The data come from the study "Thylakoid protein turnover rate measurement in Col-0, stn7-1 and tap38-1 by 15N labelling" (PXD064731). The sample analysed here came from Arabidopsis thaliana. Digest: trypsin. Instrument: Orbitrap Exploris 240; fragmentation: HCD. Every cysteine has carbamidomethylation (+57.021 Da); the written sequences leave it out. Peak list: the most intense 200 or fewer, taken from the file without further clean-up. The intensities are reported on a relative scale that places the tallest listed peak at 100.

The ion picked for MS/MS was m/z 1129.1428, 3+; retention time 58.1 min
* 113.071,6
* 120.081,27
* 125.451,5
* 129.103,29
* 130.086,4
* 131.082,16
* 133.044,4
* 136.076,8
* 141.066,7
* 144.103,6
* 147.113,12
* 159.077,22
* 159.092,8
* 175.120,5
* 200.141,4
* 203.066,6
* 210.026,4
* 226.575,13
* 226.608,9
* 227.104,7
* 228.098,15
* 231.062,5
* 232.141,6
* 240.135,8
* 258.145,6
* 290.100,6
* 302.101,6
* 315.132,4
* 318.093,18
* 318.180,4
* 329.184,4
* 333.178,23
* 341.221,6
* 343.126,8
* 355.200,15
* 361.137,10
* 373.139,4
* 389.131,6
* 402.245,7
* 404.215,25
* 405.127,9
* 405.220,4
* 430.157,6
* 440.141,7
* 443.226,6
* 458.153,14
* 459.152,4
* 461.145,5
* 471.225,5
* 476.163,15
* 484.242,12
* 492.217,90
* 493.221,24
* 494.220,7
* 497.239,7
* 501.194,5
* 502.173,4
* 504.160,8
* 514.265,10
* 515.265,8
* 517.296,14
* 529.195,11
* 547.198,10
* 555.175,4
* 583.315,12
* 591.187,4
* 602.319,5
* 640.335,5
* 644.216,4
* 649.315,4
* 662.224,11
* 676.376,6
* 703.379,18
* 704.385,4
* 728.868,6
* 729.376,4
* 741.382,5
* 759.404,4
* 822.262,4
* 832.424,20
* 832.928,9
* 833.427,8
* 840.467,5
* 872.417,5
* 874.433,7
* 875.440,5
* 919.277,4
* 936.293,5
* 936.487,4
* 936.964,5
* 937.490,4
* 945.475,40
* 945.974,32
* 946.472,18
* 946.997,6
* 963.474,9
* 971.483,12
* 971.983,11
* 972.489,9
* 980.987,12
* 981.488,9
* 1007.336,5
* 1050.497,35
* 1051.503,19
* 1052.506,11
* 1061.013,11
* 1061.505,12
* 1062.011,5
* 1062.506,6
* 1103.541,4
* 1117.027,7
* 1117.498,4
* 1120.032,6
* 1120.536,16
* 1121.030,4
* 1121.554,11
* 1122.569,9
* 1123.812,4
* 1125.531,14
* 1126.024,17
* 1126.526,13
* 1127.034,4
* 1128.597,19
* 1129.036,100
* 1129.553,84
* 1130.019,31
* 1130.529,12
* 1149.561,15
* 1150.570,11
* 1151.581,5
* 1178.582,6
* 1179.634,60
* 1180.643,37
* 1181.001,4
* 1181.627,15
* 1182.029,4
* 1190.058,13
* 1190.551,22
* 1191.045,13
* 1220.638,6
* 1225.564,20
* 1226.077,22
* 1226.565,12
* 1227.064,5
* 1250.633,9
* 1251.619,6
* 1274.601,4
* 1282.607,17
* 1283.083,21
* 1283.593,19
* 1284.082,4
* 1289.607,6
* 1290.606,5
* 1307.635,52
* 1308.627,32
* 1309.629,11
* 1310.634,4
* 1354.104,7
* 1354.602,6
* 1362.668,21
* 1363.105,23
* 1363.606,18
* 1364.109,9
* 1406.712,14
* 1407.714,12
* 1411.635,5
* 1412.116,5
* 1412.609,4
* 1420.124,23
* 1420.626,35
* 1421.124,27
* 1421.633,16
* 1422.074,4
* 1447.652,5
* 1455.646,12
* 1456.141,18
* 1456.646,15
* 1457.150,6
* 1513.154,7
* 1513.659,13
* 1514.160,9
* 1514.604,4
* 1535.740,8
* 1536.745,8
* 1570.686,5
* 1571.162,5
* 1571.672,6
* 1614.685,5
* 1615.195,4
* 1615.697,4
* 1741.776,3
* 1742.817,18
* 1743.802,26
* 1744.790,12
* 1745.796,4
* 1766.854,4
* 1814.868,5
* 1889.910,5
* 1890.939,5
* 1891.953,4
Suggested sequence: ASSDDADCNAEECAPEKEVGTVSMEWLAGEK (0.99)
Mods: only the fixed ones
Elemental formula: C137H213N37O57S3
Theoretical neutral mass: 3384.4068 Da
Explained intensity: 51%
Backbone bonds with an ion: 26 of 30
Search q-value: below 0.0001
Order not fixed by the main ion series: A1-S2, P15-K17, G29-E30
What each peak is: 147.113 = y1, 333.178 = y3, 404.215 = y4, 517.296 = y5, 703.379 = y6, 832.424 = y7, 963.474 = y8, 1050.497 = y9, 1149.561 = y10, 1250.633 = y11, 1307.635 = y12, 1406.712 = y13, 1535.740 = y14, 1889.910 = y17, 945.475 = y17²⁺, 980.987 = y18²⁺, 1061.013 = y19²⁺, 1125.531 = y20²⁺, 1190.058 = y21²⁺, 1225.564 = y22²⁺, 1282.607 = y23²⁺, 1420.124 = y25²⁺, 1455.646 = y26²⁺, 1513.154 = y27²⁺, 1570.686 = y28²⁺, 159.077 = b2, 361.137 = b4, 476.163 = b5, 547.198 = b6, 662.224 = b7, 822.262 = b8, 936.293 = b9, 1007.336 = b10, 129.103 = y1-H2O, 130.086 = y1-NH3, 258.145 = y2-H2O, 1289.607 = y12-H2O, 936.964 = y17-NH3²⁺, 1117.027 = y20-NH3²⁺, 1354.104 = y24-NH3²⁺, 141.066 = b2-H2O, 228.098 = b3-H2O, 343.126 = b4-H2O, 458.153 = b5-H2O, 529.195 = b6-H2O, 644.216 = b7-H2O, 919.277 = b9-NH3, 131.082 = a2, 203.066 = int(SD), 227.104 = int(PE), 231.062 = int(DD), 290.100 = int(SSD), 302.101 = int(DDA), 315.132 = int(NAE), 318.093 = int(SDD), 355.200 = int(PEK), 389.131 = int(SDDA), 405.127 = int(SSDD), 461.145 = int(ADCN), 484.242 = int(PEKE), 640.335 = int(PEKEVG), 133.044 = imm. C(cam), 159.092 = imm. W, 405.220 = y4 13C, 459.152 = b5-H2O 13C, 704.385 = y6 13C, 833.427 = y7 13C, 945.974 = y17²⁺ 13C, 946.472 = y17²⁺ 13C2, 981.488 = y18²⁺ 13C, 1051.503 = y9 13C, 1052.506 = y9 13C2, 1061.505 = y19²⁺ 13C, 1062.011 = y19²⁺ 13C2, 1062.506 = y19²⁺ 13C3, 1126.024 = y20²⁺ 13C, 1126.526 = y20²⁺ 13C2, 1127.034 = y20²⁺ 13C3, 1150.570 = y10 13C, 1151.581 = y10 13C2, 1190.551 = y21²⁺ 13C, 1191.045 = y21²⁺ 13C2, 1290.606 = y12-H2O 13C, 1308.627 = y12 13C, 1309.629 = y12 13C2, 1310.634 = y12 13C3, 1354.602 = y24-NH3²⁺ 13C, 1407.714 = y13 13C, 1420.626 = y25²⁺ 13C, 1421.124 = y25²⁺ 13C2, 1421.633 = y25²⁺ 13C3, 1456.141 = y26²⁺ 13C, 1456.646 = y26²⁺ 13C2, 1457.150 = y26²⁺ 13C3, 1513.659 = y27²⁺ 13C, 1514.160 = y27²⁺ 13C2, 1536.745 = y14 13C